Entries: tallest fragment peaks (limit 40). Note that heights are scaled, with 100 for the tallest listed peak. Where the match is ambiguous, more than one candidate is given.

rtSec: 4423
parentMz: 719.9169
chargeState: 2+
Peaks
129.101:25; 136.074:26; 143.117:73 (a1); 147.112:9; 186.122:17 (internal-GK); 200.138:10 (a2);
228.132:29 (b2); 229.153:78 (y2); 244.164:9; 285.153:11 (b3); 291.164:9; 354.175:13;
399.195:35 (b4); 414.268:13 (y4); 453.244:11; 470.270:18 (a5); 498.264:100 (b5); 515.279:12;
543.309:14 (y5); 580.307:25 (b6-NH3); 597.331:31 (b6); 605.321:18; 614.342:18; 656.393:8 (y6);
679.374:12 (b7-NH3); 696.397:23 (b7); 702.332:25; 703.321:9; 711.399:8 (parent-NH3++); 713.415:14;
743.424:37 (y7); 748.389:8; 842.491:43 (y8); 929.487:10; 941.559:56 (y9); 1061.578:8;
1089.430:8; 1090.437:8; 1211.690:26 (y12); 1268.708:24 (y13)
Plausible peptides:
  (cam)-LGGNVVVSLEGKPL | more likely than not, 80%

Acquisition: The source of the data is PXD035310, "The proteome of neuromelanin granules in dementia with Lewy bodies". The sample originates from Homo sapiens. The enzyme used for digestion was trypsin. Setup: Orbitrap Fusion Lumos, HCD.